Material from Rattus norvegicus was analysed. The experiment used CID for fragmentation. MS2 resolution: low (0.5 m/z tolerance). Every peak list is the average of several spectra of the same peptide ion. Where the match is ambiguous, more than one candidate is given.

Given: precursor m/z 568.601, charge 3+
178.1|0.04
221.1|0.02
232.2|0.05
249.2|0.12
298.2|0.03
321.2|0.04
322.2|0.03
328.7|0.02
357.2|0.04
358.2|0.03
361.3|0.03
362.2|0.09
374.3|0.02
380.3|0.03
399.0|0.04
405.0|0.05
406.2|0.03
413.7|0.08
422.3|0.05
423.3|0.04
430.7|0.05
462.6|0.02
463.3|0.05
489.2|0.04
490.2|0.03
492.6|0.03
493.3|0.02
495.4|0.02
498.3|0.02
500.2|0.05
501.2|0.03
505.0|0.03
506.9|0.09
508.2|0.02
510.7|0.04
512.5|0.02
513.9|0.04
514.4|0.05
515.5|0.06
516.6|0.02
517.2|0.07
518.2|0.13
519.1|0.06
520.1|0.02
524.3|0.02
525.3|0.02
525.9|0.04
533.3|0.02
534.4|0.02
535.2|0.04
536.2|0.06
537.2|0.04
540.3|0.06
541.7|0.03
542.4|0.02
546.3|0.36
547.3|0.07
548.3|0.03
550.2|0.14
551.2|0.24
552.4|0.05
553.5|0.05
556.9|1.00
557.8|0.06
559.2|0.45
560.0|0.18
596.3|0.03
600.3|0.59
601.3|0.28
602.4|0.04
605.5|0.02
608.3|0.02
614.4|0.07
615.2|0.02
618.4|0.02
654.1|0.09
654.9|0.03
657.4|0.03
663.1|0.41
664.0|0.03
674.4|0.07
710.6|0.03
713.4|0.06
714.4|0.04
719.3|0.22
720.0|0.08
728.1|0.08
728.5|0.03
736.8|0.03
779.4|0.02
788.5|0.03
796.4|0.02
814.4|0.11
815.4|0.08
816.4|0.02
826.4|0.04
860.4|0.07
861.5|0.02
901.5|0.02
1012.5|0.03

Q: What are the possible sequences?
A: EHLPHTEWQGQEGR, probability 99%

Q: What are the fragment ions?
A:
232.2 y2
249.2 b2-H2O
361.3 y3
362.2 b3-H2O
380.3 b3
413.7 b7-H2O++
489.2 y4
506.9 b8-H2O++
546.3 y5
547.3 y5 isotope
654.1 y11-H2O++
663.1 y11++
674.4 y6
719.3 y12++
860.4 y7
861.5 y7 isotope